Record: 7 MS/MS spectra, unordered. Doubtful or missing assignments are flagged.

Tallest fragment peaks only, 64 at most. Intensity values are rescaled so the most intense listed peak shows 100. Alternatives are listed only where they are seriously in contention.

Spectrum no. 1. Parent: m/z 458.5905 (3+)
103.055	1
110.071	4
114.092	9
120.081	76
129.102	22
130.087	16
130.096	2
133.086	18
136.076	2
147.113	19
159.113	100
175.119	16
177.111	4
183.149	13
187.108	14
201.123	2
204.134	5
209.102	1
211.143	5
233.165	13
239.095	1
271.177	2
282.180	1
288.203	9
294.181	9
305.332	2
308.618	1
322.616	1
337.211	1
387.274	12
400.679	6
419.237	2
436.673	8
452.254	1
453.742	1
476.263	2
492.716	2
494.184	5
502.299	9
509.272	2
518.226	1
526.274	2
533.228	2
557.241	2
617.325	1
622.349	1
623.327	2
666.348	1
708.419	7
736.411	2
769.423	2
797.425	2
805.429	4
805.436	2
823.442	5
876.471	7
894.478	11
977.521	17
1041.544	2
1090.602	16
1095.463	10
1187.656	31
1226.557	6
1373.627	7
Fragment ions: nothing assigned
Matches: not identified

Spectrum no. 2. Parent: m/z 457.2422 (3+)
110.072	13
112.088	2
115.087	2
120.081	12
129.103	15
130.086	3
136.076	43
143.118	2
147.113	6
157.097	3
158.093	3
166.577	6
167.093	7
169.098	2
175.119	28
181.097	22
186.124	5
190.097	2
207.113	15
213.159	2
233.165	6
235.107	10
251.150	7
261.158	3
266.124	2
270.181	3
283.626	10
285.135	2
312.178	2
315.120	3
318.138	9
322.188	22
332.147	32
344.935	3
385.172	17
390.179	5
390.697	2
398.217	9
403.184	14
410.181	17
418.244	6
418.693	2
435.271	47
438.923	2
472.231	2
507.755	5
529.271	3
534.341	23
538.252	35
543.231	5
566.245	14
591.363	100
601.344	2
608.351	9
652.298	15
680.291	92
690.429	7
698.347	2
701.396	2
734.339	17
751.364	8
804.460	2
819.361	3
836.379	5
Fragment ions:
175.119  y_1 +R
322.188  y_2 +F
435.271  y_3 +L
534.341  y_4 +V
591.363  y_5 +G
690.429  y_6 +V
332.147  b_2 +(cam)-HH
166.577  b_2^2+
403.184  b_3 +A
566.245  b_4 +Y
283.626  b_4^2+
680.291  b_5 +N
390.179  b_6^2+ +V
836.379  b_7 +G
418.693  b_7^2+
158.093  y_1-17
418.244  y_3-17
385.172  b_3-18
819.361  b_7-17
410.181  b_7-17^2+
167.093  a_1
538.252  a_4
652.298  a_5
129.103  int. VG-28
157.097  int. VG
207.113  int. AY-28
213.159  int. VL
233.165  int. LF-28
235.107  int. AY
261.158  int. LF
270.181  int. GVL
110.072  imm H
112.088  imm R-17
120.081  imm F
136.076  imm Y
Matches:
* (cam)-HHAYNVGVLFR: 0.60
* HH(cam)AYNVGVLFR: 0.10
* H(cam)HAYNVGVLFR: 0.05
The site of the modification is ambiguous.

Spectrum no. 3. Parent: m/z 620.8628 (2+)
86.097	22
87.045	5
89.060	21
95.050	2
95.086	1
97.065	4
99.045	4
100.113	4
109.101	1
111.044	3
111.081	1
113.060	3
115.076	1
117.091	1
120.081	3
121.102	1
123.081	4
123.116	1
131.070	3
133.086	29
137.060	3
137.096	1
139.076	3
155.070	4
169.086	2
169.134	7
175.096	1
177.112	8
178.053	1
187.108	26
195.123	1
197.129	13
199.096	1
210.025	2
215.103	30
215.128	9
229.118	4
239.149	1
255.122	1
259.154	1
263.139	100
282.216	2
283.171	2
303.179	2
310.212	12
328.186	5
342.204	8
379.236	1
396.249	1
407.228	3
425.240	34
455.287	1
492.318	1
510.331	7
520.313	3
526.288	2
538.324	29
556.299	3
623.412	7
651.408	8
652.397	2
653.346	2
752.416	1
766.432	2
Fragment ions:
263.139  y_2 +PF
215.103  b_2 +DV
328.186  b_3 +I
425.240  b_4 +P
752.416  b_7 +VID
407.228  b_4-18
187.108  a_2
169.134  int. PV-28
197.129  int. PV
229.118  int. ID
310.212  int. VIP
342.204  int. IDL
455.287  int. IDLL
538.324  int. PVIDL
651.408  int. PVIDLL
86.097  imm L/I
120.081  imm F
Matches:
* DVIPVIDLLPF: 0.95
Mods: none | Chemical formula: C61H97N11O16 | Share of listed intensity explained: 65% | Residues whose order the peaks leave open: D1-V2, V5-D7, P10-F11

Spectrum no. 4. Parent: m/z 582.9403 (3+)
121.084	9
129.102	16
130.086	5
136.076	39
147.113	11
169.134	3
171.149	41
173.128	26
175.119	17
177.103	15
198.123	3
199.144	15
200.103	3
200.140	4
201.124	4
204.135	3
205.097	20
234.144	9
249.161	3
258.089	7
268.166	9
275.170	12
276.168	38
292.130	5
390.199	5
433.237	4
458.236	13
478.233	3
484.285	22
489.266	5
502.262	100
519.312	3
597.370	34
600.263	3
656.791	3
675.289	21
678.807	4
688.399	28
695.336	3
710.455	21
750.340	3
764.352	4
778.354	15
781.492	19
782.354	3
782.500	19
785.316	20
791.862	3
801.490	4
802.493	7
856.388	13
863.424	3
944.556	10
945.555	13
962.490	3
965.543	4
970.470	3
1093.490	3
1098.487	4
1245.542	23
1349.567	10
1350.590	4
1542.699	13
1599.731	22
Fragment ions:
175.119  y_1 +R
276.168  y_2 +T
502.262  y_4 +PE
764.352  y_6 +FD
863.424  y_7 +V
962.490  y_8 +V
678.807  y_11^2+ +LE(k)N
1542.699  y_13 +SV
1599.731  y_14 +G
205.097  b_2 +FG
292.130  b_3 +S
785.316  b_7
1245.542  b_11
600.263  y_5-17
791.862  y_14-17^2+
177.103  a_2
Matches:
* FGSVLENVVFDPETR and a potassium ion in place of a proton (+37.956 Da), position not fixed by the fragments: 0.90

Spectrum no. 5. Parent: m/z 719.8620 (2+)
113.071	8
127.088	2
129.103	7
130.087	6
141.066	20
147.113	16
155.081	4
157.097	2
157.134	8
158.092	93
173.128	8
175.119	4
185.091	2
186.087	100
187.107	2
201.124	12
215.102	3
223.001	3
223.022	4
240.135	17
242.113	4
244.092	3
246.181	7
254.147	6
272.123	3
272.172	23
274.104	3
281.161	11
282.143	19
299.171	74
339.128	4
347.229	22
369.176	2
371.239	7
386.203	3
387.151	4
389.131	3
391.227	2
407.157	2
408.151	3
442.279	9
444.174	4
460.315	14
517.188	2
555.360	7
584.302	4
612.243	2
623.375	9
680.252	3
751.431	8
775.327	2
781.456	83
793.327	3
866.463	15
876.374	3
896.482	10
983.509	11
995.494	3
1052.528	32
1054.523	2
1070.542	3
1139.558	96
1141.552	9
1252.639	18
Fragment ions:
175.119  y_1 +R
272.172  y_2 +P
371.239  y_3 +V
442.279  y_4 +A
555.360  y_5 +L
781.456  y_7 +PE
391.227  y_7^2+
896.482  y_8 +D
983.509  y_9 +S
1070.542  y_10 +S
584.302  y_11^2+ +P
215.102  b_2 +VD
272.123  b_3 +G
369.176  b_4 +P
158.092  y_1-17
1052.528  y_10-18
187.107  a_2
242.113  int. GPS
387.151  int. PSSD
Matches:
* VDGPSSDPELAVPR: 0.99
Mods: none | Chemical formula: C61H99N17O23 | Share of listed intensity explained: 35% | Residues whose order the peaks leave open: V1-D2, P8-E9
Apparently also in the isolation window: NAISGEDQYLTVK, 2+, precursor 719.36. Ions: y_1 147.113, b_2 186.087, y_2 246.181, b_3 299.171, y_3 347.229, b_4 386.203, y_4 460.315, y_5 623.375, y_6 751.431, y_7 866.463, y_10 1139.558, y_11 1252.639

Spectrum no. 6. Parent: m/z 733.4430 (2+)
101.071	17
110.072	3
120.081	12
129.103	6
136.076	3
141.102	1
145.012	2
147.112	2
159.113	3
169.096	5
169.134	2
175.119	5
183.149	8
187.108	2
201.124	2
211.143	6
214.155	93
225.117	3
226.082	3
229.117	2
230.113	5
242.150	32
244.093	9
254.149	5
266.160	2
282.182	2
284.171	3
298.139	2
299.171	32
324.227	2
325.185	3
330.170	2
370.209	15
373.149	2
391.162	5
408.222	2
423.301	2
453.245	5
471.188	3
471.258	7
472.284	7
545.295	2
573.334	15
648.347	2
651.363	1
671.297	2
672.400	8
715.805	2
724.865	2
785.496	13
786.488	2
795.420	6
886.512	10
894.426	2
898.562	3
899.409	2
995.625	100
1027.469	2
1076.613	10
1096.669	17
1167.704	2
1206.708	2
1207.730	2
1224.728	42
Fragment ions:
175.119  y_1 +R
472.284  y_4 +PLS
573.334  y_5 +T
672.400  y_6 +V
785.496  y_7 +L
898.562  y_8 +I
995.625  y_9 +P
1096.669  y_10 +T
1167.704  y_11 +A
1224.728  y_12 +G
242.150  b_2 +(cam)-AL
299.171  b_3 +G
370.209  b_4 +A
471.258  b_5 +T
1206.708  y_12-18
453.245  b_5-18
101.071  a_1
214.155  a_2
183.149  int. PI-28
201.124  int. VT
211.143  int. PI
230.113  int. GAT
324.227  int. PIL
Matches:
* (cam)-ALGATPILVTPLSR: 0.65

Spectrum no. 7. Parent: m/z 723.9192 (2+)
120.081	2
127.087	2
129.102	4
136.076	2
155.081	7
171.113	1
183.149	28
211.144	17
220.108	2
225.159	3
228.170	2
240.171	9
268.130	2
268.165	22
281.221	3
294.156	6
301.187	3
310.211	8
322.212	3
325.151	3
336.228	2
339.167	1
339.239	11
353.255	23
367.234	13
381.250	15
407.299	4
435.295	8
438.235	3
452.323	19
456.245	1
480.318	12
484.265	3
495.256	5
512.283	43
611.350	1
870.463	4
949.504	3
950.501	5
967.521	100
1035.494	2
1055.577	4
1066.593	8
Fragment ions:
301.187  y_3 +GPK
512.283  y_5 +PN
611.350  y_6 +V
870.463  y_9 +GTT
967.521  y_10 +P
484.265  y_10^2+
1066.593  y_11 +V
171.113  b_2 +LG
268.165  b_3 +P
381.250  b_4 +I
480.318  b_5 +V
129.102  y_1-18
495.256  y_5-17
949.504  y_10-18
950.501  y_10-17
240.171  a_3
353.255  a_4
452.323  a_5
127.087  int. GP-28
155.081  int. GP
183.149  int. PI-28
211.144  int. PI
310.211  int. PIV
367.234  int. GPIV
456.245  int. PGTTV
Matches:
* LGPIVPGTTVPNGPK: 0.99
Mods: none | Chemical formula: C66H111N17O19 | Share of listed intensity explained: 85% | Residues whose order the peaks leave open: L1-G2, G7-T9, P11-N12, G13-K15

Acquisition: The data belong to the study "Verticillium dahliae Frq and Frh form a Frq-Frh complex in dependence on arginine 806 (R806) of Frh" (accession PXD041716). In terms of species, the sample is from Verticillium dahliae JR2. Peptides were generated by digestion with trypsin. Measurements were performed with Q Exactive HF as the instrument. Where isotope peaks gave a fragment's charge, it was converted to its singly charged m/z.